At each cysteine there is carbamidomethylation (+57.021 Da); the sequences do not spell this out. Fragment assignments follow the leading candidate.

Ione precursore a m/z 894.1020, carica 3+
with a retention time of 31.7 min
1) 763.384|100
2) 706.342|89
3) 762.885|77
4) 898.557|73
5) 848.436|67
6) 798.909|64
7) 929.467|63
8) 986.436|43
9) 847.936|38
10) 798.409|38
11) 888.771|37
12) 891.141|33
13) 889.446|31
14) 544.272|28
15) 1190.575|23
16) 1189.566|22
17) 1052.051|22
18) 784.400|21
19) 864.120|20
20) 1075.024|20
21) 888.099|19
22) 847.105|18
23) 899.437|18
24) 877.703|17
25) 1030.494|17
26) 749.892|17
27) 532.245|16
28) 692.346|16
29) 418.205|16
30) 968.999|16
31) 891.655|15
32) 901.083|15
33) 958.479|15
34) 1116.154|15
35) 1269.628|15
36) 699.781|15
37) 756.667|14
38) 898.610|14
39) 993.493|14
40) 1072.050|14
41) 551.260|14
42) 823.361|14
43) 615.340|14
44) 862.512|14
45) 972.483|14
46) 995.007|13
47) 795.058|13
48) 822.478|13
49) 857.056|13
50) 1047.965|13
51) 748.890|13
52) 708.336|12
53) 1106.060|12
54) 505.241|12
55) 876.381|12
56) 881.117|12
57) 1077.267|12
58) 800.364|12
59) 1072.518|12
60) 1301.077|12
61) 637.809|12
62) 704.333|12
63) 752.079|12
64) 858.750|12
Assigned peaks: y3 +DQR at 418.21, y4 +N at 532.25, y7 +GAY at 823.36, y8 +Y at 986.44, y11 +IAV at 1269.63, b11++ at 637.81, b12++ +H at 706.34, b13++ +I at 762.89, b14++ +A at 798.41, b15++ +V at 847.94, b16++ +Y at 929.47, b18++ +GA at 993.49, b19++ +Y at 1075.02, b21++ +ND at 1189.57, p-H2O+++ at 888.10, b13++ M+1 at 763.38, b14++ M+1 at 798.91, b15++ M+1 at 848.44
First choice: ICEAFRPVTAEHIAVYGAYNDQR, probability 90%
PTMs: only the fixed ones
Molecular formula: C118H178N34O36S
Precursor mass error: -0.8 ppm
Matched intensity: 48%
Residues whose order the peaks leave open: I1-E11, G17-A18, Q22-R23

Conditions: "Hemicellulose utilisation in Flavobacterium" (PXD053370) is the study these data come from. The material is from Flavobacterium sp. F52. Recorded for this sample: material: whole cells; medium: minimal A medium with glucose. The enzyme used for digestion was trypsin. Spectra from Orbitrap Fusion.